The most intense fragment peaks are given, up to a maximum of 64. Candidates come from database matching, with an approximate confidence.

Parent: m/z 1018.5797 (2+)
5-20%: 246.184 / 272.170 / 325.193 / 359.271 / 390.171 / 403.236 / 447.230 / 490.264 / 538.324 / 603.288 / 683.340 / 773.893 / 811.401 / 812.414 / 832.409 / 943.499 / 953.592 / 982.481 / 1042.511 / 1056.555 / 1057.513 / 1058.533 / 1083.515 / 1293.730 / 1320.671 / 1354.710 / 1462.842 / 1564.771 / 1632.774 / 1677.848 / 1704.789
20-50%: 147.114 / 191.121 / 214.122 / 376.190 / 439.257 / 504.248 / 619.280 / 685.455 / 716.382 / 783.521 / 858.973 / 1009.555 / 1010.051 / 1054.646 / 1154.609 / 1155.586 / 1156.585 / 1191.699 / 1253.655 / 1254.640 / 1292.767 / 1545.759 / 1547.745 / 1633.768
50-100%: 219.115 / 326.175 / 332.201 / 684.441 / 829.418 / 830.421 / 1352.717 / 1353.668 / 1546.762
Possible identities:
1. GGVLSC(+57.02)GLTHTAVVPLDLVK | 99%
Mods: carbamidomethylation on C6
Formula: C90H154N24O27S
Monoisotopic mass: 2035.1136 Da
Mass error: +15.3 ppm
Share of listed intensity explained: 39%
Backbone bonds with an ion: 11 of 19
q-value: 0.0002
Protein: Isoform B of Solute carrier family 25 member 3 (SLC25A3, Q00325-2)
Protein positions: 70-89
Taxon: Homo sapiens
Precursor neutral mass: 2035.145 Da
Cleavage: one end was not made by the enzyme
Order not shown by the fragments: G1-V3, L4-C6, G7-L8, A12-V13, P15-D17
Fragment annotation:
147.114 → y1
214.122 → b3
246.184 → y2
326.175 → int PLD
359.271 → y3
439.257 → int PLDL
538.324 → int PLDLV
684.441 → y6
716.382 → b15-H2O++
830.421 → b17-H2O++
953.592 → y9
982.481 → b10
1009.555 → parent-H2O++
1010.051 → parent-NH3++
1054.646 → y10
1083.515 → b11
1191.699 → y11
1253.655 → b13
1292.767 → y12
1352.717 → b14
1462.842 → y14
1677.848 → b17

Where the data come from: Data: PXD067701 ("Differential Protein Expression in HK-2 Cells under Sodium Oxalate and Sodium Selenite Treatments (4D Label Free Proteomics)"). The sample analysed here came from Homo sapiens. The protease used was trypsin. Acquired on Q Exactive with HCD.